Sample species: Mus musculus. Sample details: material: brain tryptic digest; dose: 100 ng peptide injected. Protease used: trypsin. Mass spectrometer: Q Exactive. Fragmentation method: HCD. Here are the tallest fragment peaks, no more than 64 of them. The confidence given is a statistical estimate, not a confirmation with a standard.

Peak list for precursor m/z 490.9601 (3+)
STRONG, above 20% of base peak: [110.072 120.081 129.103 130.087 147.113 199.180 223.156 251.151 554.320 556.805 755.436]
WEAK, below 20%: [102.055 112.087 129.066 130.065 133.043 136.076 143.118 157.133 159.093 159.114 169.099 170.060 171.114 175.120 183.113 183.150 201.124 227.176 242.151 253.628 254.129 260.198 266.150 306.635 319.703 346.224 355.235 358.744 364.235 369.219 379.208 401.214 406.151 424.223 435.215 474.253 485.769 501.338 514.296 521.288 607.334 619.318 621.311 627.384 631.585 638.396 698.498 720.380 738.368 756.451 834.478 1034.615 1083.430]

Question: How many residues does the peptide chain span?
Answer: Peptide length = 13 residues.

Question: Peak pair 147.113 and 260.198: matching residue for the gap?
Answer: It works out to 113.085, which fits leucine or isoleucine (L/I) (residue mass 113.084).

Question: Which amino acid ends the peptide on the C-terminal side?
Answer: That is lysine (K).

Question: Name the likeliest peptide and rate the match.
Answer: HLLPC(cam)VIHAAVLK
Confidence in the match: confident, 99%

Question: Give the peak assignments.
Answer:
110.072 imm(H)
129.103 y1-H2O
130.087 y1-NH3
133.043 imm(C(cam))
143.118 int AV-CO
147.113 y1
171.114 int AV
199.180 int LL-CO
223.156 a2
227.176 int LL
242.151 int AAV
251.151 b2
260.198 y2
319.703 y6 2+
346.224 b3-H2O
355.235 int AAVL
364.235 b3
379.208 int HAAV
485.769 b8 2+
501.338 y5
521.288 b9 2+
554.320 y10 2+
556.805 b10 2+
621.311 b5
638.396 y6
720.380 b6

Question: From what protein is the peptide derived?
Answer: Rab3 GTPase-activating protein catalytic subunit (Rab3gap1, Q80UJ7), residues 779 to 791.

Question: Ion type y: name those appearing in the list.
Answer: y1, y2, y5, y6 and y10.

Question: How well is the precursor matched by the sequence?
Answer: The theoretical m/z is 490.9586, which gives an error of +3.0 ppm.

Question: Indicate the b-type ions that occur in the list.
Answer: b2, b3, b5, b6, b8, b9 and b10.